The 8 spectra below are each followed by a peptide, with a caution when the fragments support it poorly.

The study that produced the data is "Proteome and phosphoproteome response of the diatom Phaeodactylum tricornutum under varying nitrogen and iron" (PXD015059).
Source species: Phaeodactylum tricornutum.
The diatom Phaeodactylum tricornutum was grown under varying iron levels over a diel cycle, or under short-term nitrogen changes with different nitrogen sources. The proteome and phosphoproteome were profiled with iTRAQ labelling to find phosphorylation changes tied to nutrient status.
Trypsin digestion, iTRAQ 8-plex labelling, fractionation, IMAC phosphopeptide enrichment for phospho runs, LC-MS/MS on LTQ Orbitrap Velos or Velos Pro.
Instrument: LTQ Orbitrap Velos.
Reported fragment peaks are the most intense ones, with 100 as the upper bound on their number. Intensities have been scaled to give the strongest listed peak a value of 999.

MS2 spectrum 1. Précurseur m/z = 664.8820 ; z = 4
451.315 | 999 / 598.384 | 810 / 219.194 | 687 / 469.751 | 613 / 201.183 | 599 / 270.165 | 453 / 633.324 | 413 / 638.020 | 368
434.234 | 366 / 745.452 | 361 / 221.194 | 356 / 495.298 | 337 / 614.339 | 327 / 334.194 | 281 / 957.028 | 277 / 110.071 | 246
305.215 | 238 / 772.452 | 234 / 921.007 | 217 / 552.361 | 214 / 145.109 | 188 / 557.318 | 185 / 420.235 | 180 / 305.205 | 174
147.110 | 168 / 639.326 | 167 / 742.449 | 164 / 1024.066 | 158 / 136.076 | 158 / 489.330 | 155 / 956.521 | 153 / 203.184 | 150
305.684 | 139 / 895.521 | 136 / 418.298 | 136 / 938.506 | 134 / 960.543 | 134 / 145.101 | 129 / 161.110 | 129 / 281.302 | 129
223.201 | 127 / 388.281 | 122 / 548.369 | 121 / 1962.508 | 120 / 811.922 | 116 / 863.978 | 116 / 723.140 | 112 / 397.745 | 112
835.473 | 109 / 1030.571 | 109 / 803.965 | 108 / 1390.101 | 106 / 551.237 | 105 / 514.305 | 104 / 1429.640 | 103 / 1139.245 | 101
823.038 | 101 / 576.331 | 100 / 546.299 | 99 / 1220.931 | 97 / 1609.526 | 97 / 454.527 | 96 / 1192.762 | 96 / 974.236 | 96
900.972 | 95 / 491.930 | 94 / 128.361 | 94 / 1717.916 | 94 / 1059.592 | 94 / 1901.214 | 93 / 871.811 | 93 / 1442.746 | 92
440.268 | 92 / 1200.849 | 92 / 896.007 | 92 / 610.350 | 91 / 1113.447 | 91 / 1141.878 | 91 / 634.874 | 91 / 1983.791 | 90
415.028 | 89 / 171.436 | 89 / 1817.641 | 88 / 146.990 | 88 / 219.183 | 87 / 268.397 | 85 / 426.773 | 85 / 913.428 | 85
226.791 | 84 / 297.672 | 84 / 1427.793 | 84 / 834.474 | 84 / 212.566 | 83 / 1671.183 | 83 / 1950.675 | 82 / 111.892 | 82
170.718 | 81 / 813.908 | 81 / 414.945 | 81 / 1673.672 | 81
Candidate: [+304.2054]-PHAGAEALK[+304.2054]GEGNAFFK[+304.2054]
Certainty: 0.99
Modified residues: an iTRAQ 8-plex tag on the N-terminus, an iTRAQ 8-plex tag on K9 and an iTRAQ 8-plex tag on K17
Theoretical neutral mass: 2655.4901 Da
Error: +3.3 ppm
Matched intensity: 44%
Backbone bonds with an ion: 13 of 16
Precursor neutral mass: 2655.499 Da
Order not fixed by the main ion series: P1-H2, A5-E6, L8-K9
Interpreted peaks: 451.32 is y1+ | 598.38 is y2+ | 745.45 is y3+ | 895.52 is y11++ | 1024.07 is y14++ | 1059.59 is y15++ | 270.17 is b2++ | 305.68 is b3++ | 334.19 is b4++ | 434.23 is b6++ | 938.51 is b7+ | 469.75 is b7++ | 742.45 is b9++ | 495.30 is b9+++ | 514.31 is b10+++ | 835.47 is b11++ | 557.32 is b11+++ | 863.98 is b12++ | 576.33 is b12+++ | 921.01 is b13++ | 614.34 is b13+++ | 956.52 is b14++ | 638.02 is b14+++ | 110.07 is imm. H | 305.22 is cleaved tag | 896.01 is y11++ isotope | 957.03 is b14++ isotope

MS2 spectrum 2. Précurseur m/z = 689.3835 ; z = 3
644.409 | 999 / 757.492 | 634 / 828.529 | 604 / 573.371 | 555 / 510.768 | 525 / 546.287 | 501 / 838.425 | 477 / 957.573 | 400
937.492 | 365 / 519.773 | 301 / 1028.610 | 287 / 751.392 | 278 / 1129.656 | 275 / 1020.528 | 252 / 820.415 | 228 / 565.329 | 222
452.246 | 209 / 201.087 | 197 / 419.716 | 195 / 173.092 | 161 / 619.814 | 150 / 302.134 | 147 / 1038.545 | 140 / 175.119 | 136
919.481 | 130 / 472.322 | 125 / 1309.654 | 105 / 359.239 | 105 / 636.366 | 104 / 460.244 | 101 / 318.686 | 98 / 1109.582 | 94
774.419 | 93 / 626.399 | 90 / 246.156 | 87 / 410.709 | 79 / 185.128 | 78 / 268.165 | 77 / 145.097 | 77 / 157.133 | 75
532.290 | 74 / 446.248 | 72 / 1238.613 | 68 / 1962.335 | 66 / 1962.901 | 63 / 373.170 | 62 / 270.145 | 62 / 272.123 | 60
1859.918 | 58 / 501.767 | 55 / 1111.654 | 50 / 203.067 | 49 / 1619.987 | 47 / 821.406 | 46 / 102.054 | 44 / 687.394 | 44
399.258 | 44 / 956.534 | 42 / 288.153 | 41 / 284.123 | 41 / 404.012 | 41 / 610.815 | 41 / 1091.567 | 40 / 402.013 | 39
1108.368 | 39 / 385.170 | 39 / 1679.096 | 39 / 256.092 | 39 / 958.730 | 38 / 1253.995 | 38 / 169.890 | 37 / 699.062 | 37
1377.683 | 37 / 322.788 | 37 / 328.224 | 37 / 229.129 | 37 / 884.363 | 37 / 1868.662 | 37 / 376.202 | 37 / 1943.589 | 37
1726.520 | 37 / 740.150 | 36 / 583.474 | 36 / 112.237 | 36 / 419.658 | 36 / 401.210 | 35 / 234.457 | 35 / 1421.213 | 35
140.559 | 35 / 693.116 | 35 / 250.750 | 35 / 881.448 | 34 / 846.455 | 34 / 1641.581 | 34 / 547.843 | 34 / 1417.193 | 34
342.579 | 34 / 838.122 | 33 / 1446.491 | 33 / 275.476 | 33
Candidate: [+304.2054]-M[+15.9949]LADSVTAEAIATIIAR
Certainty: 0.99
Modified residues: an iTRAQ 8-plex tag on the N-terminus and oxidation on M1
Theoretical neutral mass: 2065.1396 Da
Error: -5.3 ppm
Matched intensity: 69%
Backbone bonds with an ion: 16 of 16
Precursor neutral mass: 2065.129 Da
Order not fixed by the main ion series: none
Interpreted peaks: 175.12 is y1+ | 246.16 is y2+ | 359.24 is y3+ | 472.32 is y4+ | 573.37 is y5+ | 644.41 is y6+ | 757.49 is y7+ | 828.53 is y8+ | 957.57 is y9+ | 1028.61 is y10+ | 1129.66 is y11+ | 452.25 is b1+ | 565.33 is b2+ | 636.37 is b3+ | 751.39 is b4+ | 838.43 is b5+ | 937.49 is b6+ | 1038.55 is b7+ | 1109.58 is b8+ | 1238.61 is b9+ | 1309.65 is b10+ | 229.13 is y2-NH3+ | 626.40 is y6-H2O+ | 1111.65 is y11-H2O+ | 687.39 is b4-CH4SO+ | 774.42 is b5-CH4SO+ | 820.42 is b5-H2O+ | 919.48 is b6-H2O+ | 1020.53 is b7-H2O+ | 1091.57 is b8-H2O+ | 145.10 is int(TA-CO) | 157.13 is int(LA-CO) | 173.09 is int(TA) | 185.13 is int(LA) | 201.09 is int(AE) | 203.07 is int(DS) | 270.15 is int(SVT-H2O) | 272.12 is int(AEA) | 284.12 is int(DSV-H2O) | 288.15 is int(SVT) | 302.13 is int(DSV) | 328.22 is int(TII) | 373.17 is int(ADSV) | 399.26 is int(IATI) | 102.05 is imm. E | 821.41 is b5-H2O+ isotope

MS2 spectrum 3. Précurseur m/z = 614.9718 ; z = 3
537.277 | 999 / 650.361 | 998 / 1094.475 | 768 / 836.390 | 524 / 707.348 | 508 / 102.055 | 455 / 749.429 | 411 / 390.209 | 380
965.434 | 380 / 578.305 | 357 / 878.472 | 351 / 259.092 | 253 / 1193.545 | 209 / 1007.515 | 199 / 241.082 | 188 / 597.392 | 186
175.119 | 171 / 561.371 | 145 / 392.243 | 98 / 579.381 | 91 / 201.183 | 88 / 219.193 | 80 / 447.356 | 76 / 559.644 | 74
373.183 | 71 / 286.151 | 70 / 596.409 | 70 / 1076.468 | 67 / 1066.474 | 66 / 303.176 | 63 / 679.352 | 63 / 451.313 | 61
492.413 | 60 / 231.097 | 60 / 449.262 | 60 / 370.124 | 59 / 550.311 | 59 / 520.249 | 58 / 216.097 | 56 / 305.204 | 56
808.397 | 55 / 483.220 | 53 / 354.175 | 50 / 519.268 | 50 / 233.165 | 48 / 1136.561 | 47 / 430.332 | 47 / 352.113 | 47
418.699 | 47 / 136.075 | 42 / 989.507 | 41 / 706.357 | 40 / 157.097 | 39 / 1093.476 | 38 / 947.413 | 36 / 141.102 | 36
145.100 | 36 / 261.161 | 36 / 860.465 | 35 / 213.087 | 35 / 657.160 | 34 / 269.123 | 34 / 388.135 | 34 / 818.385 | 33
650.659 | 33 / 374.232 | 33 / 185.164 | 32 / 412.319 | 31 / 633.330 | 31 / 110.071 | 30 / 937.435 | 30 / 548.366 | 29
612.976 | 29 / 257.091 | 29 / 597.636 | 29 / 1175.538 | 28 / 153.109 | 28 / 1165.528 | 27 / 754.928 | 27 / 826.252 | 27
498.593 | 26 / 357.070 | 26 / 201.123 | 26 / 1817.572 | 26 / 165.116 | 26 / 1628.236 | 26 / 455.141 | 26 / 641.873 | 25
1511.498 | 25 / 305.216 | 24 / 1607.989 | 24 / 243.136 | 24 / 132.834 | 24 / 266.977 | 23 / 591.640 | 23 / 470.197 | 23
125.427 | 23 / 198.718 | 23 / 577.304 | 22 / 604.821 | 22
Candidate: [+304.2054]-SGEEEEEVLFSQR
Certainty: 0.99
Modified residues: an iTRAQ 8-plex tag on the N-terminus
Theoretical neutral mass: 1841.8950 Da
Error: -0.8 ppm
Matched intensity: 78%
Backbone bonds with an ion: 12 of 12
Precursor neutral mass: 1841.894 Da
Order not fixed by the main ion series: none
Interpreted peaks: 175.12 is y1+ | 303.18 is y2+ | 390.21 is y3+ | 537.28 is y4+ | 650.36 is y5+ | 749.43 is y6+ | 878.47 is y7+ | 1007.52 is y8+ | 1136.56 is y9+ | 392.24 is b1+ | 449.26 is b2+ | 578.31 is b3+ | 707.35 is b4+ | 836.39 is b5+ | 965.43 is b6+ | 1094.48 is b7+ | 1193.55 is b8+ | 286.15 is y2-NH3+ | 373.18 is y3-NH3+ | 519.27 is y4-H2O+ | 520.25 is y4-NH3+ | 633.33 is y5-NH3+ | 860.47 is y7-H2O+ | 989.51 is y8-H2O+ | 818.39 is b5-H2O+ | 1076.47 is b7-H2O+ | 1175.54 is b8-H2O+ | 550.31 is a3+ | 679.35 is a4+ | 808.40 is a5+ | 937.44 is a6+ | 1066.47 is a7+ | 216.10 is int(SQ) | 231.10 is int(EE-CO) | 233.17 is int(LF-CO) | 241.08 is int(EE-H2O) | 259.09 is int(EE) | 261.16 is int(LF) | 370.12 is int(EEE-H2O) | 388.14 is int(EEE) | 102.06 is imm. E | 305.22 is cleaved tag

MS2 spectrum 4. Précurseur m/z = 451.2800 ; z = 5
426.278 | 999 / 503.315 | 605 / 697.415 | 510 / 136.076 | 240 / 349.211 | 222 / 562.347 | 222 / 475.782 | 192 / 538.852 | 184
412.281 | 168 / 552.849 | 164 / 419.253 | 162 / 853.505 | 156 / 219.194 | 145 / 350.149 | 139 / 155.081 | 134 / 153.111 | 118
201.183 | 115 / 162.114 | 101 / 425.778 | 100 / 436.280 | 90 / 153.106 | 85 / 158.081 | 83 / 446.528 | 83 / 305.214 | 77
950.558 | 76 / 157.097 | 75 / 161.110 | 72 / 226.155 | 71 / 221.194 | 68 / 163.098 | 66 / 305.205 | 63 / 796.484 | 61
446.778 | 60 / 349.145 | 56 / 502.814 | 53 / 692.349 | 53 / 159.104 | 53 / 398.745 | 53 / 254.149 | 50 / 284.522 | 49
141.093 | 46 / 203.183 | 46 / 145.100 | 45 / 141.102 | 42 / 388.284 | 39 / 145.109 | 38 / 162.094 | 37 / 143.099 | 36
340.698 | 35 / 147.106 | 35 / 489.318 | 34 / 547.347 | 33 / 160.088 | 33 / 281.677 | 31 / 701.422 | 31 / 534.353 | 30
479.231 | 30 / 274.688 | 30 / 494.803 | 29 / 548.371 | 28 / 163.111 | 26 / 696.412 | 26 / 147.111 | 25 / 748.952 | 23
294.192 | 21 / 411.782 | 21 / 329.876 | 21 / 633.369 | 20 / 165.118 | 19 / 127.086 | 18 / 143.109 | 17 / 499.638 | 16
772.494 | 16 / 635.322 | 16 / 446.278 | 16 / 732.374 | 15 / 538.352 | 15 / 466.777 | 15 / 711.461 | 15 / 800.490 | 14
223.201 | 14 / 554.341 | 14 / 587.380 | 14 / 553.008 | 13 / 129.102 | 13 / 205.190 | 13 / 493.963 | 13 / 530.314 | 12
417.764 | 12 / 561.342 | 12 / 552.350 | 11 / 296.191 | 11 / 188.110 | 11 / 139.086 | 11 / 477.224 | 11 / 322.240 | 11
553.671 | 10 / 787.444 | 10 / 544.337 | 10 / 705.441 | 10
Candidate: no confident match
Precursor neutral mass: 2251.364 Da

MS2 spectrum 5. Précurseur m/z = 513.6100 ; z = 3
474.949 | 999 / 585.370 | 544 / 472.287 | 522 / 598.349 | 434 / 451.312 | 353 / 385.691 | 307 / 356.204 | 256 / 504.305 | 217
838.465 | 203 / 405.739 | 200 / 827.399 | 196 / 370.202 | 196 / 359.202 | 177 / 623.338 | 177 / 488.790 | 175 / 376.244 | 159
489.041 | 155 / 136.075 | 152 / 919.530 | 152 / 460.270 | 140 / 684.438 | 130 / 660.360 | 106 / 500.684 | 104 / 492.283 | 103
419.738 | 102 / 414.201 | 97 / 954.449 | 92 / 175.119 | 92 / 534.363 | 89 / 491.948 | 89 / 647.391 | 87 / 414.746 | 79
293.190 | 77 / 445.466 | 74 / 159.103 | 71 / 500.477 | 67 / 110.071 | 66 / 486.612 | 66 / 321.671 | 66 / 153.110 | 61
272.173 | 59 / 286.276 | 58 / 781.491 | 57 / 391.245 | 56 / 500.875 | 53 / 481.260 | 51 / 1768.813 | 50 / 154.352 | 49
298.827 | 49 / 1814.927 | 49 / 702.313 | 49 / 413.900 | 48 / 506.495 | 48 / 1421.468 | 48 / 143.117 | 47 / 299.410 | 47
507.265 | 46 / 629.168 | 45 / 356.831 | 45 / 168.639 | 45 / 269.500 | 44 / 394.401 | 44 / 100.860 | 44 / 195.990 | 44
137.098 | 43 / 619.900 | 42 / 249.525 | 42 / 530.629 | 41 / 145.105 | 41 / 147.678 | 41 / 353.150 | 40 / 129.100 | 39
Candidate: [+304.2054]-AQSS[+79.9663]PVILSPR
Certainty: 0.80
Alternatives: [+304.2054]-AQS[+79.9663]SPVILSPR, 0.20
Precursor neutral mass: 1537.808 Da
Interpreted peaks for the leading candidate: 175.12 is y1+ | 272.17 is y2+ | 359.20 is y3+ | 472.29 is y4+ | 585.37 is y5+ | 293.19 is y5++ | 684.44 is y6+ | 781.49 is y7+ | 391.25 is y7++ | 376.24 is b1+ | 504.31 is b2+ | 954.45 is b6+ | 660.36 is b4-H3PO4+

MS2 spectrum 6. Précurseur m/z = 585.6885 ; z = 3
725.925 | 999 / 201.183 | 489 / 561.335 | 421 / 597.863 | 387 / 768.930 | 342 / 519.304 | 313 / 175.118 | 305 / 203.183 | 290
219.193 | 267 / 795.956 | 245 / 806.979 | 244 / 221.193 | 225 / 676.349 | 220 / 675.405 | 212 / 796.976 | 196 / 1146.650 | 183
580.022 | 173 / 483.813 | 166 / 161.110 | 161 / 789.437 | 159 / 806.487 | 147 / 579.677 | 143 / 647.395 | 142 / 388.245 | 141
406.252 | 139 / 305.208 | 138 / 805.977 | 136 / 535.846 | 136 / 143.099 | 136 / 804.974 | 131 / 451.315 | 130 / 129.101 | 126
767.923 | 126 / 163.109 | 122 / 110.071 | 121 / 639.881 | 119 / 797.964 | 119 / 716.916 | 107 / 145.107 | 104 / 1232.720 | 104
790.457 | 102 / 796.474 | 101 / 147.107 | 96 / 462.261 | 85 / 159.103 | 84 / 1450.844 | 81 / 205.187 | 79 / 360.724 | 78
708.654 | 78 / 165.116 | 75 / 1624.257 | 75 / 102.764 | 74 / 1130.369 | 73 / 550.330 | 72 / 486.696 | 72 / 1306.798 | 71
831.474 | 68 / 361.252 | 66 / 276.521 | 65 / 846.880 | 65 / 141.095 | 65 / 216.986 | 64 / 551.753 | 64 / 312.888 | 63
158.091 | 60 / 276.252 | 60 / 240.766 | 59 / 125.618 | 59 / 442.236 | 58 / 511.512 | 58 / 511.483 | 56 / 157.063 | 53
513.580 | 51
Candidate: [+304.2054]-TAGK[+304.2054]IDVISSR
Certainty: 0.99
Modified residues: an iTRAQ 8-plex tag on the N-terminus and an iTRAQ 8-plex tag on K4
Theoretical neutral mass: 1754.0512 Da
Error: -4.3 ppm
Matched intensity: 26%
Backbone bonds with an ion: 7 of 10
Precursor neutral mass: 1754.044 Da
Order not fixed by the main ion series: G3-K4, I8-S10
Interpreted peaks: 175.12 is y1+ | 462.26 is y4+ | 561.34 is y5+ | 676.35 is y6+ | 789.44 is y7+ | 639.88 is y9++ | 675.41 is y10++ | 406.25 is b1+ | 483.81 is b4++ | 597.86 is b6++ | 647.40 is b7++ | 158.09 is y1-NH3+ | 579.68 is p-H2O+++ | 580.02 is p-NH3+++ | 305.21 is cleaved tag

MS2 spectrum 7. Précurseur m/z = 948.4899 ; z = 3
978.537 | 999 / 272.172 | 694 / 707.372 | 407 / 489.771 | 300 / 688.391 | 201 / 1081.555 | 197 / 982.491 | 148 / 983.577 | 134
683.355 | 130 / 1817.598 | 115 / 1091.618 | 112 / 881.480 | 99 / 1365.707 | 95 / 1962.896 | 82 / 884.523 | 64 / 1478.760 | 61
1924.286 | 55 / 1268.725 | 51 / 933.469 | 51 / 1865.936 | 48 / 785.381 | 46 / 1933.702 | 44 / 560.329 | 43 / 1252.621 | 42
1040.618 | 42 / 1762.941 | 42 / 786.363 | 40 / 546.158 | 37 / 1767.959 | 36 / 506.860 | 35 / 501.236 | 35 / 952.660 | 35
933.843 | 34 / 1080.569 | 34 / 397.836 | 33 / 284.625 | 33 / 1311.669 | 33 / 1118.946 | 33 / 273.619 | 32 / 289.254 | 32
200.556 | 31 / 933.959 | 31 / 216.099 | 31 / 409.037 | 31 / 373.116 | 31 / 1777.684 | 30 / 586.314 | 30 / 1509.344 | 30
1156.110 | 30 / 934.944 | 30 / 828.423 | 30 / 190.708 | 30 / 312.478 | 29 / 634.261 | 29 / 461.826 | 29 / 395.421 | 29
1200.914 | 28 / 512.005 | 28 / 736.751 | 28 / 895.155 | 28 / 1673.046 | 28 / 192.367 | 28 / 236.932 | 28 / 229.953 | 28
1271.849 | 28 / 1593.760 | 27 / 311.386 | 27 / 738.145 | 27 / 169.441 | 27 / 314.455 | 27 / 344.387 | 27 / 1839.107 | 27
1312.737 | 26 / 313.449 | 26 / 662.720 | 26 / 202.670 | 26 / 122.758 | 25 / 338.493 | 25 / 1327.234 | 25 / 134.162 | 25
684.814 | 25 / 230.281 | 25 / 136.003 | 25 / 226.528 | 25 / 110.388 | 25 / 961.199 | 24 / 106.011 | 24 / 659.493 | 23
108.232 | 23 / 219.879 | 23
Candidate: no confident match
Precursor neutral mass: 2842.448 Da

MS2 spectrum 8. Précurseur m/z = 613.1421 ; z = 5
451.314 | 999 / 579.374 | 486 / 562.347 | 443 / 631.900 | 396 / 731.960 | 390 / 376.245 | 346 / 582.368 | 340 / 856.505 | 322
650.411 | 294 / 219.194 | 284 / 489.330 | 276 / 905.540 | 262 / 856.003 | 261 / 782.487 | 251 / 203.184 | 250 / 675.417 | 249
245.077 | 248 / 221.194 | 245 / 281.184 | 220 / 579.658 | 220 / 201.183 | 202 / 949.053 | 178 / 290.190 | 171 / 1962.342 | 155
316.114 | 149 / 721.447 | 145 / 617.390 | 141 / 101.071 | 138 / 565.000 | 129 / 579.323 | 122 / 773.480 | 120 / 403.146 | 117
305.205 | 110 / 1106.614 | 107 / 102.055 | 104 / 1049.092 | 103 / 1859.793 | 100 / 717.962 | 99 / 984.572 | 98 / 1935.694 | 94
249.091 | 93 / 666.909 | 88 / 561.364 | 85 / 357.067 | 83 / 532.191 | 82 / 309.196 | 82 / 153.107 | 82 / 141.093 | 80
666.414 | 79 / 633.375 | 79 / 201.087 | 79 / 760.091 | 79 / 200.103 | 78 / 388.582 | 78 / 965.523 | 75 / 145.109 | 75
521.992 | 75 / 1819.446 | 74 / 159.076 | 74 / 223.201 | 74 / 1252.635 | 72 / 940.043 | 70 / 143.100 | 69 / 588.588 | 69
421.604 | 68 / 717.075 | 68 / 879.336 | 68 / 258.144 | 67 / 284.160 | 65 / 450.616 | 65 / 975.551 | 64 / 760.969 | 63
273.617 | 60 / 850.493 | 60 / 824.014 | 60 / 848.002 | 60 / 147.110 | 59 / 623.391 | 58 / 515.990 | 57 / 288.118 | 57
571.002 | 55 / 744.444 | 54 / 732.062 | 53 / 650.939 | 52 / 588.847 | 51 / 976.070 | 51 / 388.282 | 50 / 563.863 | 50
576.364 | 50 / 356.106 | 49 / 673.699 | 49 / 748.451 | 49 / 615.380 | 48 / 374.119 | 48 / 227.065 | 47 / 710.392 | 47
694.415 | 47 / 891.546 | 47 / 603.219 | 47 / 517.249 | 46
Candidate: [+304.2054]-AIQGGK[+304.2054]VSLTM[+15.9949]VSAEDEAAQK[+304.2054]
Certainty: 0.99
Modified residues: an iTRAQ 8-plex tag on the N-terminus, an iTRAQ 8-plex tag on K6, oxidation on M11 and an iTRAQ 8-plex tag on K21
Theoretical neutral mass: 3060.6893 Da
Error: -5.0 ppm
Matched intensity: 64%
Backbone bonds with an ion: 18 of 20
Precursor neutral mass: 3060.674 Da
Order not fixed by the main ion series: G4-K6
Interpreted peaks: 451.31 is y1+ | 579.37 is y2+ | 290.19 is y2++ | 650.41 is y3+ | 721.45 is y4+ | 850.49 is y5+ | 965.52 is y6+ | 1252.64 is y9+ | 376.25 is b1+ | 489.33 is b2+ | 617.39 is b3+ | 582.37 is b6++ | 631.90 is b7++ | 675.42 is b8++ | 731.96 is b9++ | 782.49 is b10++ | 856.00 is b11++ | 905.54 is b12++ | 949.05 is b13++ | 984.57 is b14++ | 1049.09 is b15++ | 1106.61 is b16++ | 561.36 is y2-H2O+ | 562.35 is y2-NH3+ | 633.38 is y3-NH3+ | 623.39 is b7-NH3++ | 666.41 is b8-H2O++ | 666.91 is b8-NH3++ | 773.48 is b10-H2O++ | 940.04 is b13-H2O++ | 975.55 is b14-H2O++ | 976.07 is b14-NH3++ | 159.08 is int(SA) | 200.10 is int(AQ) | 201.09 is int(AE) | 227.07 is int(ED-H2O) | 245.08 is int(ED) | 249.09 is int(TM[+15.9949]) | 258.14 is int(VSA) | 288.12 is int(SAE) | 316.11 is int(AED) | 356.11 is int(EDE-H2O) | 374.12 is int(EDE) | 403.15 is int(SAED) | 101.07 is imm. Q | 102.06 is imm. E | 856.51 is b11++ isotope